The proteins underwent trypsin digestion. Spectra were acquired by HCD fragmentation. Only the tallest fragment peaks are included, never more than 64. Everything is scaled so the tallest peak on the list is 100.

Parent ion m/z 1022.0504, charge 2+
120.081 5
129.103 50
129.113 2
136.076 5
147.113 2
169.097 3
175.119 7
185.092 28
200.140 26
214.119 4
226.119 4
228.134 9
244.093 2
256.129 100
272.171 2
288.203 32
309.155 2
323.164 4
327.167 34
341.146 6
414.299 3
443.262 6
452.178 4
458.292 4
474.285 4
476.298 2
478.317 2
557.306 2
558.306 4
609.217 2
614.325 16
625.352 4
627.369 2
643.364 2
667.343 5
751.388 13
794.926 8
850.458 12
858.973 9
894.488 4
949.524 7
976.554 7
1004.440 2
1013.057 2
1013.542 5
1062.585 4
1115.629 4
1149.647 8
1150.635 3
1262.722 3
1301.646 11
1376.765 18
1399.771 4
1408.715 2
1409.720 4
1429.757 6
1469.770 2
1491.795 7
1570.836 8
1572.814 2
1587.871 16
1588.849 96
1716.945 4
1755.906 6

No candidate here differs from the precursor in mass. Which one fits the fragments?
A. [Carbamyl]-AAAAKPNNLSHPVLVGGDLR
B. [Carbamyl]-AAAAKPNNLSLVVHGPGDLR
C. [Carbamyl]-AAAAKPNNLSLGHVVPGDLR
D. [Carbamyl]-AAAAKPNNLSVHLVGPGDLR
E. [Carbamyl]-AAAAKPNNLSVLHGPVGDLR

Choice B, [Carbamyl]-AAAAKPNNLSLVVHGPGDLR. Matched b and y ions: 10 for A, 15 for B, 12 for C, 12 for D and 11 for E.

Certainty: good, 90%
Labelled peaks: 129.11 is imm. R | 175.12 is y1 | 214.12 is int AAA | 288.20 is y2 | 557.31 is y5 | 614.33 is y6 | 667.34 is b7 | 751.39 is y7 | 850.46 is y8 | 894.49 is b9 | 949.52 is y9 | 1013.06 is prec-H2O 2+ | 1013.54 is prec-NH3 2+ | 1062.59 is y10 | 1149.65 is y11 | 1262.72 is y12 | 1376.77 is y13 | 1469.77 is b15-NH3 | 1570.84 is y15-NH3 | 1587.87 is y15 | 1755.91 is b18